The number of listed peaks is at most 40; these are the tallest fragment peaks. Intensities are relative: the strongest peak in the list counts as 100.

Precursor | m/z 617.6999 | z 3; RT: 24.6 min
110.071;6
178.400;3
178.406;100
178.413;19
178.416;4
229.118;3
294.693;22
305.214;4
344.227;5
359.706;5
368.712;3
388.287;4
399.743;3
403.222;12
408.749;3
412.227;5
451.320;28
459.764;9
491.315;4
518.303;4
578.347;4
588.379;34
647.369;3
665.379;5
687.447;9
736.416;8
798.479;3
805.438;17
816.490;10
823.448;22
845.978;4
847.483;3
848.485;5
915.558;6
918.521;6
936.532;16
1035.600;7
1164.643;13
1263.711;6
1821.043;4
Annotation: y1 +K[TMTpro] = 451.32; y2 +H = 588.38; y2++ = 294.69; y3 +V = 687.45; y3++ = 344.23; y4 +E = 816.49; y4++ = 408.75; y5 +V = 915.56; b2 +[TMTpro]-SV = 491.32; b3 +S = 578.35; b4 +S = 665.38; b5 +A = 736.42; b6 +S = 823.45; b7 +L = 936.53; b8 +V = 1035.60; b9 +E = 1164.64; b10 +V = 1263.71; y4-H2O = 798.48; y4-H2O++ = 399.74; b4-H2O = 647.37; b6-H2O = 805.44; b7-H2O = 918.52; int VE = 229.12; immonium H = 110.07; cleaved tag = 305.21
Possible identities:
1. [TMTpro]-SVSSASLVEVHK[TMTpro]: 99%
Modified residues: a TMTpro tag on the N-terminus and a TMTpro tag on K12 | Elemental formula: C69[13C]14H141N17[15N]4O25 | Precursor error: +1.1 ppm | Matched intensity: 57% | Bonds covered: 10 of 11 | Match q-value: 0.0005 | Source protein: Heat shock 70 kDa protein 4 (HSPA4, P34932) | Taxon: Homo sapiens | Order not shown by the fragments: S1-V2

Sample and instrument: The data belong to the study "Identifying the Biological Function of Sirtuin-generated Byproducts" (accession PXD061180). Biological source: Homo sapiens. Digested with trypsin. The measurements used Orbitrap Fusion Lumos as the mass spectrometer and HCD for fragmentation.